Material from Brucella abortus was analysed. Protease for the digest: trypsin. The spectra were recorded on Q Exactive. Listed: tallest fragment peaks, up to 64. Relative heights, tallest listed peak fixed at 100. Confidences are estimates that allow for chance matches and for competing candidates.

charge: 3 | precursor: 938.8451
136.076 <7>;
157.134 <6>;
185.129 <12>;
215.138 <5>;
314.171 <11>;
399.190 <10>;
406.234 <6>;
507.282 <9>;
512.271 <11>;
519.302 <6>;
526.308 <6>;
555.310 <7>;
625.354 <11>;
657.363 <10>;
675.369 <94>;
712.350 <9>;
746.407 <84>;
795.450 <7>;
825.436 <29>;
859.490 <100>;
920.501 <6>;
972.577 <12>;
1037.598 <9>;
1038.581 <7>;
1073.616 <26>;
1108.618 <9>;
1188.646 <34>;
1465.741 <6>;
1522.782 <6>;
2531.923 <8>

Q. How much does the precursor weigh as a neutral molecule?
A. Taking the proton mass 1.00728 off the m/z and then multiplying by 3 gives 2813.513 Da.

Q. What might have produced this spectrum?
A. LAEPTAELIVALAGNYDTIIAPATTSAK (99%)

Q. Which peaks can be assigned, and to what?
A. 406.234: y4; 507.282: y5; 675.369: y7; 746.407: y8; 859.490: y9; 972.577: y10; 1073.616: y11; 1188.646: y12; 1465.741: y14; 1522.782: y15; 185.129: b2; 314.171: b3; 512.271: b5; 712.350: b7; 825.436: b8; 1037.598: b10; 1108.618: b11; 657.363: y7-H2O; 920.501: b9-H2O; 157.134: a2; 215.138: internal-TI; 399.190: internal-AEPT; 625.354: internal-PTAELI; 136.076: immonium Y